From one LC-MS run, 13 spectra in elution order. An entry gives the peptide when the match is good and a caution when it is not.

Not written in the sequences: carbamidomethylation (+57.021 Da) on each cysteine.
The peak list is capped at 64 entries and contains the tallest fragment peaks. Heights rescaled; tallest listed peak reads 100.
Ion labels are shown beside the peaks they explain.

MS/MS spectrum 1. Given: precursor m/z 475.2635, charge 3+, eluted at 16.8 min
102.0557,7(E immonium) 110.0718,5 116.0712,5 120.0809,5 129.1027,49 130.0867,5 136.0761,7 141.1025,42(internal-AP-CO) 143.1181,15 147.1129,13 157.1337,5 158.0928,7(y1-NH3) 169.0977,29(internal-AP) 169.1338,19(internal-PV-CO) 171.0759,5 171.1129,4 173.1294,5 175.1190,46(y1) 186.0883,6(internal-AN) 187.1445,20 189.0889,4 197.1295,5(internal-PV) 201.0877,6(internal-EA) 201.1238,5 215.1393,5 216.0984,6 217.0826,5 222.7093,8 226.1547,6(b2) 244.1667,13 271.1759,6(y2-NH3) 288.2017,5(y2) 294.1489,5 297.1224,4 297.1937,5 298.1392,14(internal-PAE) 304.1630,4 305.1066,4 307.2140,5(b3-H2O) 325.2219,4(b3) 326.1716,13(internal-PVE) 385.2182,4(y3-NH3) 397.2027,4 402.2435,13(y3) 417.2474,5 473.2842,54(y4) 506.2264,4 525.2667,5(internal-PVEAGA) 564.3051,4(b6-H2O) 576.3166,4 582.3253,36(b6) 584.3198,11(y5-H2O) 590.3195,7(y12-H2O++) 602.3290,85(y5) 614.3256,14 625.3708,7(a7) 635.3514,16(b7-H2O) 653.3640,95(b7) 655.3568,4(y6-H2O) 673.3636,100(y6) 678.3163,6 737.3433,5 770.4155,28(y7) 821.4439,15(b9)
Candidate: KPVEAGAPAEANLR selected as M+1
Assignment confidence: 0.99
Organism: Sordaria macrospora
Observed mass: 1422.769 Da (M+1 peak)
Order taken from the database: K1-P2, E4-G6

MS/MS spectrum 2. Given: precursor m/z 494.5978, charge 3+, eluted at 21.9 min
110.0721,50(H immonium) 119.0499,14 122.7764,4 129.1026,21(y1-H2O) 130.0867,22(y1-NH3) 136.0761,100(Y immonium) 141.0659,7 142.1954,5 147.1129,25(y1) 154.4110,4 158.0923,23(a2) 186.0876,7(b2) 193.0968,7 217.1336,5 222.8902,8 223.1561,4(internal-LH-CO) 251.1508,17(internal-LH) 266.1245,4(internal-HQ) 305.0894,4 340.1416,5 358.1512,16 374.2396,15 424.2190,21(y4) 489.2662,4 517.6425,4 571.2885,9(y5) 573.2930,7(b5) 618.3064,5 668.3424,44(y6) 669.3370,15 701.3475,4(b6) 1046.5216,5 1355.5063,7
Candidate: NALHHQLPFGGYK
Assignment confidence: 0.99
Precursor error: +9.5 ppm
Organism: Sordaria macrospora
Observed mass: 1480.772 Da
Order taken from the database: N1-A2, L3-H5, G10-Y12

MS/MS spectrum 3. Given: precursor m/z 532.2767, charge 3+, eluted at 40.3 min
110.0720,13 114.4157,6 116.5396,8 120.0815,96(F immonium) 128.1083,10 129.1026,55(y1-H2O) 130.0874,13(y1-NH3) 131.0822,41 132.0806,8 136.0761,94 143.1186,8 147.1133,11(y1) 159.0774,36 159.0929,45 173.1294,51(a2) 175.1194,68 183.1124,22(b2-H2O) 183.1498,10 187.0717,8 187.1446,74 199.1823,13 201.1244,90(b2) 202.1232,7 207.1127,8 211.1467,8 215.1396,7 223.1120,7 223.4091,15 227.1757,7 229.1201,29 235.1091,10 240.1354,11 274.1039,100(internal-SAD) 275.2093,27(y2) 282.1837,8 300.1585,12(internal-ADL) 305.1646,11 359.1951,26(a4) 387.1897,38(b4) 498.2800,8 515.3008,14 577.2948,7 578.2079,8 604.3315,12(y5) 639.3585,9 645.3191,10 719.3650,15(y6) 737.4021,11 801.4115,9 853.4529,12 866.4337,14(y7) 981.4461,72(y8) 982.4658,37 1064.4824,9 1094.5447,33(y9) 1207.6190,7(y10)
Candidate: ISADLIDFDEAEKK selected as M+1
Assignment confidence: 0.99
Organism: Sordaria macrospora
Observed mass: 1593.808 Da (M+1 peak)
Order taken from the database: I1-S2, A3-D4, E10-E12

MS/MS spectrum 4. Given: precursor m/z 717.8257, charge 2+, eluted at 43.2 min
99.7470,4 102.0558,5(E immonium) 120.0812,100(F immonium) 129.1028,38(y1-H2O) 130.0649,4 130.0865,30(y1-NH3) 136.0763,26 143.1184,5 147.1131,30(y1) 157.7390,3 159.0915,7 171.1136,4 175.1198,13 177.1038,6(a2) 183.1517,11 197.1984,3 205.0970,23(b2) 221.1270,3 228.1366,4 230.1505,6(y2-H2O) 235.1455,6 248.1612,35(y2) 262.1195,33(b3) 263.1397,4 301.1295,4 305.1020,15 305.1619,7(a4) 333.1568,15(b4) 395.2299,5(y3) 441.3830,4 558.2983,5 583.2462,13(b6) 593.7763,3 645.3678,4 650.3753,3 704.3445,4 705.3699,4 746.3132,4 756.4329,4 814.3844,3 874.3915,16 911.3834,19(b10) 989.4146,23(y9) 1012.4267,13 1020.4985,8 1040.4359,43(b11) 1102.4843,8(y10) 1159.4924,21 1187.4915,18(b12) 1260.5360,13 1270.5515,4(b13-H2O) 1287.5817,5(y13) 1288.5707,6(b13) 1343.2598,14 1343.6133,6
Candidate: FGGALDGAAEEFTK, carrying a sodium ion in place of a proton (+21.982 Da) at an undetermined site
Assignment confidence: 0.90
Organism: Sordaria macrospora
Observed mass: 1433.637 Da

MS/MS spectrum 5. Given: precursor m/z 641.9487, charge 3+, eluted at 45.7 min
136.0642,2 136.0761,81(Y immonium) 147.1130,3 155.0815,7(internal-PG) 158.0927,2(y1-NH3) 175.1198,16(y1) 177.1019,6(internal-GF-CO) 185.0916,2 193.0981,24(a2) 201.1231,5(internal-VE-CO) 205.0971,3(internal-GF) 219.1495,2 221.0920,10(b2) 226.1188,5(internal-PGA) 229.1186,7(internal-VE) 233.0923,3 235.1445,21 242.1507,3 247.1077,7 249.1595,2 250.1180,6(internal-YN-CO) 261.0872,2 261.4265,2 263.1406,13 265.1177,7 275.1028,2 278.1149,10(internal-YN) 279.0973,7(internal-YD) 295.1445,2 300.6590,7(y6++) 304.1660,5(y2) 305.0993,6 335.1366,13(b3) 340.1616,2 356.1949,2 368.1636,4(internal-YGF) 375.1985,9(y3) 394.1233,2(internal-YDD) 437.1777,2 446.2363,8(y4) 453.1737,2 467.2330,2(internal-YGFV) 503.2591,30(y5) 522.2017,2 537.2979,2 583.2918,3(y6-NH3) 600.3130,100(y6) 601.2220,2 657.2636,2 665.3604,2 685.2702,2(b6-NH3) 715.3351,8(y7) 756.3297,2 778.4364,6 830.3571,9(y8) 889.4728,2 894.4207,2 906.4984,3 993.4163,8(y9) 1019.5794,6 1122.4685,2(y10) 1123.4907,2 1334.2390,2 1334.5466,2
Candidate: GYNYGFVEYDDPGAAER selected as M+1
Assignment confidence: 0.99
Organism: Sordaria macrospora
Observed mass: 1922.824 Da (M+1 peak)
Order taken from the database: G1-Y2, Y4-V7

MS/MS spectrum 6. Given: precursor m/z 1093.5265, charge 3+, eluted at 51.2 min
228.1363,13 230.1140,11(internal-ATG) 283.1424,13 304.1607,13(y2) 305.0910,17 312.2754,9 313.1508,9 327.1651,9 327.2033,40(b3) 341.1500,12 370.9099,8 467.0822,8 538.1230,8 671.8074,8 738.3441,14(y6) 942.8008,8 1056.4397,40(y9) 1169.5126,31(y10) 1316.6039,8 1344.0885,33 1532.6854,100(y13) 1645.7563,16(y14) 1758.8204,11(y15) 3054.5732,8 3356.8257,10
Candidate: VVQATGATIQSTCSDILPEHLGTCGTFEER selected as M+1
Assignment confidence: 0.85
Organism: Sordaria macrospora
Observed mass: 3277.558 Da (M+1 peak)
Order taken from the database: V1-Q3, A4-D15, P18-H20, G22-C24, G25-E28, E29-R30

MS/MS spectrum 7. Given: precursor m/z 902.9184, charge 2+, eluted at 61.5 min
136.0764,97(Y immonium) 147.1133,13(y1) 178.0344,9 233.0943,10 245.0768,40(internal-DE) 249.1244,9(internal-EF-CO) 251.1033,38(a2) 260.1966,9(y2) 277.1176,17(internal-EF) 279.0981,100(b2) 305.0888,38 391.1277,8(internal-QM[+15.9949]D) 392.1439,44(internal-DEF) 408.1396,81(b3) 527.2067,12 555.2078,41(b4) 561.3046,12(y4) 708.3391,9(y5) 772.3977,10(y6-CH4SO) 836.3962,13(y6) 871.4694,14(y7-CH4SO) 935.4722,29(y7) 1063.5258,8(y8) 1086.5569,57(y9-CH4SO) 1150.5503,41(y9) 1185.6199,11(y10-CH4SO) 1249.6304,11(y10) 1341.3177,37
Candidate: YDEFVSQVQM[+15.9949]DWIK selected as M+1
Assignment confidence: 0.99
Organism: Sordaria macrospora
Observed mass: 1803.822 Da (M+1 peak)
Order taken from the database: Y1-D2, D11-W12

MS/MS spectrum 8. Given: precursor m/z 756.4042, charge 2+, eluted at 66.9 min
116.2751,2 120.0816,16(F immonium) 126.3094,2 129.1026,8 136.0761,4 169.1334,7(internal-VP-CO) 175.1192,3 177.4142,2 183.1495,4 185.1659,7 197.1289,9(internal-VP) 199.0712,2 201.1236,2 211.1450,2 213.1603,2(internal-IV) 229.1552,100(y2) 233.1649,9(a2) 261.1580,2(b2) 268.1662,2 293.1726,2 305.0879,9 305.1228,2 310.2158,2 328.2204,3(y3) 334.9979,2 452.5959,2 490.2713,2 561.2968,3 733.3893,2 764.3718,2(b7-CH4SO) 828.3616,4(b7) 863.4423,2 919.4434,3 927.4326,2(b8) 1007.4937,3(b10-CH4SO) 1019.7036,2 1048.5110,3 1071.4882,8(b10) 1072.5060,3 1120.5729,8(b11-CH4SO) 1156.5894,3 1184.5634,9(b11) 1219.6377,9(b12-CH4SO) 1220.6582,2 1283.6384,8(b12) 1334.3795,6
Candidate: IFGPEM[+15.9949]HVSGIVPL
Assignment confidence: 0.80
Observed mass: 1510.794 Da

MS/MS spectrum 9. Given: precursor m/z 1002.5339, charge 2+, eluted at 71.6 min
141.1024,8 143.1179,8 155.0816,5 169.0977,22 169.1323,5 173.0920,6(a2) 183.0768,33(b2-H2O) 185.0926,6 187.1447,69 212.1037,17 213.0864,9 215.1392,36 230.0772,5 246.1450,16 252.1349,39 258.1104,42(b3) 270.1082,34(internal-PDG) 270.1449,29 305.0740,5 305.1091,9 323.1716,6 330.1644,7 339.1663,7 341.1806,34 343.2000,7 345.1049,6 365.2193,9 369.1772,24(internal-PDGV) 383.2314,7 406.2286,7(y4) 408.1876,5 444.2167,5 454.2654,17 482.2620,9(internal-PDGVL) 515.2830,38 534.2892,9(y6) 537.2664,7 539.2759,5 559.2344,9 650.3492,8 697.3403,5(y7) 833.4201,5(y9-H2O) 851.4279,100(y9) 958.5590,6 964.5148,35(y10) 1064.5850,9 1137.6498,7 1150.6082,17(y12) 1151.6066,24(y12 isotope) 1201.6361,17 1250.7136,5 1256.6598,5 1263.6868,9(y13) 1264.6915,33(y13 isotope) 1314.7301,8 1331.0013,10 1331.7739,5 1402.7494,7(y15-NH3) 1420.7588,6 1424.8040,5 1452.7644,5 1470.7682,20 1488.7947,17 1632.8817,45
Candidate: EAGLPDGVLSVLPGYGATTGK selected as M+2
Assignment confidence: 0.90
Organism: Sordaria macrospora
Observed mass: 2003.053 Da (M+2 peak)
Order taken from the database: E1-G3, L4-V8, S10-V11, P13-G14, G16-A17, T18-K21

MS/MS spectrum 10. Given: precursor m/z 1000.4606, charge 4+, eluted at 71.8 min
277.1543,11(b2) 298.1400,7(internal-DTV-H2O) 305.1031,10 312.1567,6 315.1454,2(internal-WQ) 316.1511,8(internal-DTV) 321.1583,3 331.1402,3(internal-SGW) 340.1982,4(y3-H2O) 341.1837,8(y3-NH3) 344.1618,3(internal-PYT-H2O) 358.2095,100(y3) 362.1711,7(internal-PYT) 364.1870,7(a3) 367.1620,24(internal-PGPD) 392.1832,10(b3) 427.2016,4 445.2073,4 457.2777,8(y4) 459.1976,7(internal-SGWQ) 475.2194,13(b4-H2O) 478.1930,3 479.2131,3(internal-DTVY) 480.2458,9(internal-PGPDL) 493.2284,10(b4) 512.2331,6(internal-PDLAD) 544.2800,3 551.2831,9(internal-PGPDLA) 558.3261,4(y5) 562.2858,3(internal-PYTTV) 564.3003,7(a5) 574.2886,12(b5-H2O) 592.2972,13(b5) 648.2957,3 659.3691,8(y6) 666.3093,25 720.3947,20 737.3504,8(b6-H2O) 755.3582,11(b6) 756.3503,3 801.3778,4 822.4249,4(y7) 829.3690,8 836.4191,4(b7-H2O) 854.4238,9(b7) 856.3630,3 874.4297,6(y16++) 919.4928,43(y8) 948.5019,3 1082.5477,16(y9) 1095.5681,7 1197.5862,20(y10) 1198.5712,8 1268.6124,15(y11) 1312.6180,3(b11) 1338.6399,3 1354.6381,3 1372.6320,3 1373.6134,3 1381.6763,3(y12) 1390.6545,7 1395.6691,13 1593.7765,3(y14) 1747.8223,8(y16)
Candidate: YLDTVYVSGWQSSSTASSSDEPGPDLADYPYTTVPNK selected as M+1
Assignment confidence: 0.98
Organism: Sordaria macrospora
Observed mass: 3997.813 Da (M+1 peak)
Order taken from the database: Y1-L2, S8-Q11, S12-E21, P22-G23, P24-D25, P35-K37

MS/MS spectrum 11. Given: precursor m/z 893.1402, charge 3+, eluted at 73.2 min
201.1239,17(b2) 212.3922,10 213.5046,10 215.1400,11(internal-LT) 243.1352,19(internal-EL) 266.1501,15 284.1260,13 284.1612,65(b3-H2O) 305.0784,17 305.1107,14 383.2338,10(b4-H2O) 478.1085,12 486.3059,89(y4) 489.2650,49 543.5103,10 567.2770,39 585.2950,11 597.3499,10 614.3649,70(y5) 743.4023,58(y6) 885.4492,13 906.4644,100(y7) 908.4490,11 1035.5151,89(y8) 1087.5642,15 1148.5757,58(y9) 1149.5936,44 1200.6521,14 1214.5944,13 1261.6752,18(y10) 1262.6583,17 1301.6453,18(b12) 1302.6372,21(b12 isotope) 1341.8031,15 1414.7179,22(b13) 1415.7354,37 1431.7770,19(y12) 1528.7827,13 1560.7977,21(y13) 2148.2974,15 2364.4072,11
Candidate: LSTVELFTSHEGLLLEYEQPLTR selected as M+2
Assignment confidence: 0.99
Organism: Sordaria macrospora
Observed mass: 2676.399 Da (M+2 peak)
Order taken from the database: L1-S2, T3-H10, P20-R23

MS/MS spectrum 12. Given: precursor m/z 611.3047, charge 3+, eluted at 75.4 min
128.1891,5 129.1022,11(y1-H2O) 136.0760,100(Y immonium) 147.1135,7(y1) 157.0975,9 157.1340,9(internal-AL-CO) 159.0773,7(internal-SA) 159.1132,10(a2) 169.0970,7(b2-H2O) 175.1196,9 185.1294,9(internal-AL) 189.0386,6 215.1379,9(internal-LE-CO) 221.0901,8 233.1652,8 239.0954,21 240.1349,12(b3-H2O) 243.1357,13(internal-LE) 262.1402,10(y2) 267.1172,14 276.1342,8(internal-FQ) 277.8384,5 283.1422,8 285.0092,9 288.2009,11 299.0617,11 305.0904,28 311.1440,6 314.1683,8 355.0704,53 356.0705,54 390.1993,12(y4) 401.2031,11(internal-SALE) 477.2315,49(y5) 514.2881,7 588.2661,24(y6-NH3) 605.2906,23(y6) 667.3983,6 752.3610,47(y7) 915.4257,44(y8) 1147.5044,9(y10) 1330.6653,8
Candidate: VSALEIATMYFQSGADK selected as M+1
Assignment confidence: 0.99
Organism: Sordaria macrospora
Observed mass: 1830.892 Da (M+1 peak)
Order taken from the database: V1-A7, T8-M9, G14-A15

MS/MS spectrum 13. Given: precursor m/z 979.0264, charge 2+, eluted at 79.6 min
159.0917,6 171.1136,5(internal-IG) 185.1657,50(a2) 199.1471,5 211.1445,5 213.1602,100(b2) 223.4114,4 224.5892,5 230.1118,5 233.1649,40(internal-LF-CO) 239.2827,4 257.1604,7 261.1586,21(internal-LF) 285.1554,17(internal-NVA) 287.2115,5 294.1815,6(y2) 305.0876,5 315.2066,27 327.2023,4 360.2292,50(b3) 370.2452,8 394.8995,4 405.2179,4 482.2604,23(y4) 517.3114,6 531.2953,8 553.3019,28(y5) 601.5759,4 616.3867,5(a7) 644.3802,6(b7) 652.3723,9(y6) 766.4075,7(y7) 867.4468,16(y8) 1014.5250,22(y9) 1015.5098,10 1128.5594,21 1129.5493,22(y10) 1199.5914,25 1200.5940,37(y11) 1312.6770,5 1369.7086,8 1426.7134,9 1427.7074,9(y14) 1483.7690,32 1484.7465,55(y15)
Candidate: VLFIGGGIAN[+0.9840]FTNVASTFK
Assignment confidence: 0.90
Precursor error: +1.3 ppm
Organism: Sordaria macrospora
Observed mass: 1956.038 Da
Order taken from the database: V1-L2, S16-T17, F18-K19

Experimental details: Sample origin: Sordaria macrospora. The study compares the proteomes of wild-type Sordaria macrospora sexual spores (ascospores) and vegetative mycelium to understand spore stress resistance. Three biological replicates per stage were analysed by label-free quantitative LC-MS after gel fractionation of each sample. The sample: genotype: wild type; medium: SWG medium. Digestion enzyme: trypsin. MS instrument: Q Exactive HF | fragmentation: HCD.